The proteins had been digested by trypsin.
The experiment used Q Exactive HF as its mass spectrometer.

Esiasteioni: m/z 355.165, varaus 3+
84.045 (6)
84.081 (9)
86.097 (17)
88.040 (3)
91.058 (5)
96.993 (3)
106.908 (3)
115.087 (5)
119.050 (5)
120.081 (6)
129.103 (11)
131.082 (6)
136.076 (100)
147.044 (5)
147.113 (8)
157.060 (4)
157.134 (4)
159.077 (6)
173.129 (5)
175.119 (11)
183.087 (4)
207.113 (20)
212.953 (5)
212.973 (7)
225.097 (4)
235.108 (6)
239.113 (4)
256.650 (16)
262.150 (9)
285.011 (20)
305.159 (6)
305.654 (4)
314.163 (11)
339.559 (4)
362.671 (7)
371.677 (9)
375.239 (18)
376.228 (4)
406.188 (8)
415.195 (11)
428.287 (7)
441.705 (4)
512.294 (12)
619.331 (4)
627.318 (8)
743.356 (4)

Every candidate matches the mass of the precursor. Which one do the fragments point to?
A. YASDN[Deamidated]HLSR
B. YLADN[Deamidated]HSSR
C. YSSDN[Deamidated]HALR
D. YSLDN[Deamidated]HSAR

A = YASDN[Deamidated]HLSR. Looking at matched b and y ions, we get 10 for A, 2 for B, 1 for C and 1 for D.

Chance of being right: 0.99
Annotation:
86.10: imm(L/I)
88.04: imm(D)
131.08: internal AS-CO
136.08: imm(Y)
159.08: internal AS
175.12: y1
207.11: a2
235.11: b2
256.65: y4^2
262.15: y2
305.16: y5-H2O^2
305.65: y5-NH3^2
314.16: y5^2
362.67: y6-H2O^2
371.68: y6^2
375.24: y3
406.19: y7-H2O^2
415.20: y7^2
441.71: y8-H2O^2
512.29: y4
627.32: y5